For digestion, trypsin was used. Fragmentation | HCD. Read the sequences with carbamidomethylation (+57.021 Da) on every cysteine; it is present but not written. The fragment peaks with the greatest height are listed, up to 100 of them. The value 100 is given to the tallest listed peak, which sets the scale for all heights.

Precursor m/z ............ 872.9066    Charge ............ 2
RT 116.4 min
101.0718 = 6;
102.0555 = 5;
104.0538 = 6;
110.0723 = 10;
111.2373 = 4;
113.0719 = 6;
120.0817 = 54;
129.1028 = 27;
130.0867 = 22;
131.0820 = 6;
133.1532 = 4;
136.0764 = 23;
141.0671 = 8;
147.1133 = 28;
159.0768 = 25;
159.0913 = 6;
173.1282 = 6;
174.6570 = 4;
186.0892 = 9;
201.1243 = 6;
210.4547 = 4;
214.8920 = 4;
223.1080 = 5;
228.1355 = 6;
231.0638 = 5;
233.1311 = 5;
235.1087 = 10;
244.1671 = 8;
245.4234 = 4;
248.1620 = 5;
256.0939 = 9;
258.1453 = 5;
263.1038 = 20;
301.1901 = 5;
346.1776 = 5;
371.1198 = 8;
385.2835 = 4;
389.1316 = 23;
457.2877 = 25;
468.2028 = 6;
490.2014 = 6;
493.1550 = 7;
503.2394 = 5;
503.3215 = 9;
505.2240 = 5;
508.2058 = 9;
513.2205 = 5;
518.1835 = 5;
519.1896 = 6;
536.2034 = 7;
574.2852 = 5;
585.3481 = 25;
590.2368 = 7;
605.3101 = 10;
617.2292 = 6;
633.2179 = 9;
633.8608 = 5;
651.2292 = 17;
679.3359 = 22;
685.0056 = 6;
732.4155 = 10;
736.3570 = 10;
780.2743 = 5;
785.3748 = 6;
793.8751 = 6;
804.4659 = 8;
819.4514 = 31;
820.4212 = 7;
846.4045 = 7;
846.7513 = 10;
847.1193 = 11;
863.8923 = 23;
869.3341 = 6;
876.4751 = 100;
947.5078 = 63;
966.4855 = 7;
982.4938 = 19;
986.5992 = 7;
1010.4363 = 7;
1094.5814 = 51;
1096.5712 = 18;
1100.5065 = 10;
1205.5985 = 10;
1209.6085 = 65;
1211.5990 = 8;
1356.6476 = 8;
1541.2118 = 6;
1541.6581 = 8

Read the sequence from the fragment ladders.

A precursor at m/z 872.9066 with charge 2+ means a neutral mass of 1743.799 Da.

y-ion series, C-terminus onward, starting at 19.018 (water plus a proton):
y1 147.1133: +128.0955 = K
y? 457.2877: +310.1744 = a gap that this step does not resolve
y? 585.3481: +128.0604 = Q
y? 732.4155: +147.0674 = F
y? 819.4514: +87.0359 = S
y? 876.4751: +57.0237 = G
y? 947.5078: +71.0327 = A
y? 1094.5814: +147.0736 = F
y? 1209.6085: +115.0271 = D
End of the y ladder to MH+: 535.20 = a gap that this step does not resolve

b fragments, read from the N-terminus, starting with one proton (1.007):
b2 159.0768: +158.0695 = a gap (could be A + S, or G + T, in either order)
b4 389.1316: +230.0548 = maybe D + D
b5 536.2034: +147.0718 = F
b6 651.2292: +115.0258 = D
b8 869.3341: +218.1049 = a gap (could be A + F, in either order)

Combined: <gap 158.0695><gap 230.0548>FDFAGSFQ<gap 310.1744>K. These steps give only the mass of each gap.

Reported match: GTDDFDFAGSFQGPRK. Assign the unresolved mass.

- GT: calculated 158.069, observed 158.0695
- DD: calculated 230.054, observed 230.0548
- GPR: calculated 310.175, observed 310.1744
Whole peptide: calculated 1743.785 Da, measured 1743.799.

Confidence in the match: 99%
Fragment annotation: 101.0718 = imm. Q, 120.0817 = imm. F, 129.1028 = y1-H2O, 130.0867 = y1-NH3, 131.0820 = a2, 141.0671 = b2-H2O, 147.1133 = y1, 159.0768 = b2, 186.0892 = int QG, 231.0638 = int DD, 235.1087 = int SF, 256.0939 = b3-H2O, 263.1038 = int DF, 371.1198 = b4-H2O, 389.1316 = b4, 457.2877 = y4, 493.1550 = int DDFD, 508.2058 = a5, 518.1835 = b5-H2O, 536.2034 = b5, 585.3481 = y5, 605.3101 = y11++, 633.2179 = b6-H2O, 651.2292 = b6, 732.4155 = y6, 736.3570 = y13++, 793.8751 = y14++, 819.4514 = y7, 863.8923 = prec-H2O++, 869.3341 = b8, 876.4751 = y8, 947.5078 = y9, 1094.5814 = y10, 1209.6085 = y11